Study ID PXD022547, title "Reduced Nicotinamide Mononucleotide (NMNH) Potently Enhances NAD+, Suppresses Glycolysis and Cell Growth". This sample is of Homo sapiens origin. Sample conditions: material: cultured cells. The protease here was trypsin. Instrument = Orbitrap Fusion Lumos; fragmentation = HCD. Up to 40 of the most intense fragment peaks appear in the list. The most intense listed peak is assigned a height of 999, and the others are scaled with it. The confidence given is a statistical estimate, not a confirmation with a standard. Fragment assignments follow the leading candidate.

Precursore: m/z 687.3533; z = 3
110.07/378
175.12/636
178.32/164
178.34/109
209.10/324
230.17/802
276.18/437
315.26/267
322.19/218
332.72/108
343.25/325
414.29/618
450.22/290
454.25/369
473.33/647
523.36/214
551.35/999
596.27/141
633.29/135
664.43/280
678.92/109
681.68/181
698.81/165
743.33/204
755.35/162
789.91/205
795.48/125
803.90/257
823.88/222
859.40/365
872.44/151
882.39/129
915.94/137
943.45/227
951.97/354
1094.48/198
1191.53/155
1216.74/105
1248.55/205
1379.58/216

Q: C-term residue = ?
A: Arginine (R)

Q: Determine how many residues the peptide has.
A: A total of 16 residues.

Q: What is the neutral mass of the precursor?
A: First m/z − 1.00728, then × 3: 2059.038 Da.

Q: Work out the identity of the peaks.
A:
- 110.07: Imm-H
- 175.12: y1+
- 209.10: internal-AH
- 230.17: whole tag
- 276.18: b3++
- 315.26: a1+
- 322.19: internal-AHI
- 332.72: b4++
- 343.25: b1+
- 414.29: b2+
- 450.22: y7++
- 454.25: y4+
- 523.36: a3+
- 551.35: b3+
- 596.27: y10-NH3++
- 633.29: y11++
- 664.43: b4+
- 681.68: parent-NH3+++
- 698.81: y12++
- 743.33: y6+
- 755.35: y13++
- 795.48: b5+
- 803.90: b12++
- 823.88: y14++
- 859.40: y15++
- 872.44: b13++
- 882.39: y7-NH3+
- 1094.48: y9-NH3+
- 1191.53: y10-NH3+
- 1248.55: y11-NH3+
- 1379.58: y12-NH3+

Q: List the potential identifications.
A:
1. [TMT6plex]-IAHIMGPPDRC[Carbamidomethyl]EHAAR, confident, 99%